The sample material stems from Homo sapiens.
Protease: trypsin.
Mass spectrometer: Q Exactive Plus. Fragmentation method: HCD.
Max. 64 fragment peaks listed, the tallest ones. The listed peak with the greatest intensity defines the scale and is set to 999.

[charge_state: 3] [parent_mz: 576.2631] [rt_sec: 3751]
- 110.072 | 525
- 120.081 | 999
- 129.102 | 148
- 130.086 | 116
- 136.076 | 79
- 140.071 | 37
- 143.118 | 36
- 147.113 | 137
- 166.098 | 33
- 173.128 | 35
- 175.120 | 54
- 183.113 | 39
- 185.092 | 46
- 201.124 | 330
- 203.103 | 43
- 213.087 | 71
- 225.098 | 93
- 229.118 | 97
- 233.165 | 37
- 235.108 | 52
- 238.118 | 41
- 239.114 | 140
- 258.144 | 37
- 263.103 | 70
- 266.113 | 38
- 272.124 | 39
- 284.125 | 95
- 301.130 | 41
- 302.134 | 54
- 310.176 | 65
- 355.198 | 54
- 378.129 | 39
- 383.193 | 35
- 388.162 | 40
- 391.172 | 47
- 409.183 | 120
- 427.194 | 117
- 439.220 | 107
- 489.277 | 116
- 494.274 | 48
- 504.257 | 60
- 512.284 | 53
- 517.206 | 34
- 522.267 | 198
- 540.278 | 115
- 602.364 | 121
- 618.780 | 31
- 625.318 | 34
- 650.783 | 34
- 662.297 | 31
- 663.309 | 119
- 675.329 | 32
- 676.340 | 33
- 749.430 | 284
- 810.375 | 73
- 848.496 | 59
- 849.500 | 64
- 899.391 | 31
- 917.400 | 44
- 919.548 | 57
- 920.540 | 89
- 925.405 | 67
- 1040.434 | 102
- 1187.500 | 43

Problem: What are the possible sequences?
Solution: HTTSIFDDFSHYEK - firm

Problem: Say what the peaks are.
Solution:
| m/z | ion |
|---|---|
| 110.07 | H immonium |
| 120.08 | F immonium |
| 129.10 | y1-H2O |
| 130.09 | y1-NH3 |
| 136.08 | Y immonium |
| 147.11 | y1 |
| 173.13 | SI-CO internal |
| 183.11 | SI-H2O internal |
| 185.09 | TT-H2O internal |
| 201.12 | SI internal |
| 203.10 | TT internal |
| 225.10 | SH internal |
| 235.11 | FS internal |
| 239.11 | b2 |
| 258.14 | y2-H2O |
| 263.10 | FD internal |
| 301.13 | HY internal |
| 378.13 | FDD internal |
| 388.16 | SHY internal |
| 409.18 | b4-H2O |
| 427.19 | b4 |
| 439.22 | y3 |
| 512.28 | a5 |
| 517.21 | SHYE internal |
| 522.27 | b5-H2O |
| 540.28 | b5 |
| 663.31 | y5 |
| 810.38 | y6 |
| 899.39 | b8-H2O |
| 917.40 | b8 |
| 925.41 | y7 |
| 1040.43 | y8 |
| 1187.50 | y9 |
Looks chimeric with: ETAVFINISR/2 at m/z 575.32, with y1 175.12, b3 302.13, y4 489.28, y5 602.36, y6 749.43, y7 848.50